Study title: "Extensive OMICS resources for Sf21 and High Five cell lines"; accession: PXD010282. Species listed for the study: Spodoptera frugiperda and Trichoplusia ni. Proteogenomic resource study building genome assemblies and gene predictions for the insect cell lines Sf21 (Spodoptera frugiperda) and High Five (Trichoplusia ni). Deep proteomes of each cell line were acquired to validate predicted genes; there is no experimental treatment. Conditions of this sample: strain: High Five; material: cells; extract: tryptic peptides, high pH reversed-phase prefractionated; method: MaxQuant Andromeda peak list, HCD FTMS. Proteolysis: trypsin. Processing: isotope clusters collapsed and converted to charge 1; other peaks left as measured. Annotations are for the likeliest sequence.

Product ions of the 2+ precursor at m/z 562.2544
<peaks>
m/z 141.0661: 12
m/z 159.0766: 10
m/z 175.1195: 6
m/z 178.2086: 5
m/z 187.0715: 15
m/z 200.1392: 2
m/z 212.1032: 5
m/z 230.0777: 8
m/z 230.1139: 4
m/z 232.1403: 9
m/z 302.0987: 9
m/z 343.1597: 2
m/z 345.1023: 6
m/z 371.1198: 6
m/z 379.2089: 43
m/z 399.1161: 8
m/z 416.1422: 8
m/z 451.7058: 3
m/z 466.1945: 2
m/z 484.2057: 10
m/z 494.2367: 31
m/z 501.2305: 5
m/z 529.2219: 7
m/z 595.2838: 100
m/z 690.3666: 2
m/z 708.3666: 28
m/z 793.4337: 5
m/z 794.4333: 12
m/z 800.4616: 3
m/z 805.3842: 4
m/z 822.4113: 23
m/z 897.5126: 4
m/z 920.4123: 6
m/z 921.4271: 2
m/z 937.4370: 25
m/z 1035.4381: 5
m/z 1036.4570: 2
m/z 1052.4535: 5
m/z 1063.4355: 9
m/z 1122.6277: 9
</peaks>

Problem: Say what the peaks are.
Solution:
159.0766,a2
175.1195,y1
187.0715,b2
230.0777,DN internal
232.1403,y2
302.0987,b3
343.1597,DNL internal
345.1023,DDN internal
379.2089,y3
399.1161,b4-NH3
416.1422,b4
494.2367,y4
501.2305,a5
529.2219,b5
595.2838,y5
708.3666,y6
805.3842,y7-NH3
822.4113,y7
920.4123,y8-NH3
937.4370,y8
1035.4381,y9-NH3

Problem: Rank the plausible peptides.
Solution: ADDNLTDFGR
P(correct): 99%
Other candidates: none

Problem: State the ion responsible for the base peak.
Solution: The peak at m/z 595.2838 comes from y5, that is, the last 5 residues (TDFGR), charge 1+.

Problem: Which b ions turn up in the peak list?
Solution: b2, b3, b4 and b5.